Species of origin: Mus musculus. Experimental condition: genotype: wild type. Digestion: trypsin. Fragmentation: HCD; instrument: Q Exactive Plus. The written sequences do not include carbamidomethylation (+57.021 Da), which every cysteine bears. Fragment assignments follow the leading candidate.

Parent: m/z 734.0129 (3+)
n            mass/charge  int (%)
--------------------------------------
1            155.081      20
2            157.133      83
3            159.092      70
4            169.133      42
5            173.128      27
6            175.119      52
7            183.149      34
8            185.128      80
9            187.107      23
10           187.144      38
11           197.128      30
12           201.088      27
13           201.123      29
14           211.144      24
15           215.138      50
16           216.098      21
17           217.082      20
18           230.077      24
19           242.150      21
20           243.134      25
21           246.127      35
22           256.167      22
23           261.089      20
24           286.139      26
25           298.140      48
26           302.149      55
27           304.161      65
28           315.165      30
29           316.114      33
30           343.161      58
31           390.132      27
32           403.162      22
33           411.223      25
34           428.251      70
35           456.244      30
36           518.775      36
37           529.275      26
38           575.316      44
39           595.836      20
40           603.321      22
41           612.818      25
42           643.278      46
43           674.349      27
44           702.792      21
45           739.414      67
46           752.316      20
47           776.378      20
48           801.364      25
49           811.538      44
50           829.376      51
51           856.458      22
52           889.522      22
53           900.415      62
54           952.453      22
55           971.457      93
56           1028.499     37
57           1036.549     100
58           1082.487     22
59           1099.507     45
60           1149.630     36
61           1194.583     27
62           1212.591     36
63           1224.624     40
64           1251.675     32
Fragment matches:
175.119 y1 +R
304.161 y2 +E
643.278 y5 +HSD
829.376 y7 +SV
900.415 y8 +A
971.457 y9 +A
1099.507 y10 +Q
1212.591 y11 +L
801.364 y14 2+ +MEE
185.128 b2 +AL
256.167 b3 +A
1082.487 y10-NH3
1194.583 y11-H2O
157.133 a2
316.114 AED internal
390.132 MEE internal
Proposed peptide: ALAEDVMEELQAASVHSDER (secure, 99%)
Elemental formula: C90H146N26O36S
Theoretical neutral mass: 2199.0114 Da
Error: +2.5 ppm
Explained intensity: 32%
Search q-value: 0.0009
From protein: MAGUK p55 subfamily member 3 (Mpp3, O88910)
Measured neutral mass: 2199.017 Da
Cleavage: one end was not made by the enzyme
Stretches of unproven order: A1-L2, E4-V6, M7-E9, S14-V15, H16-D18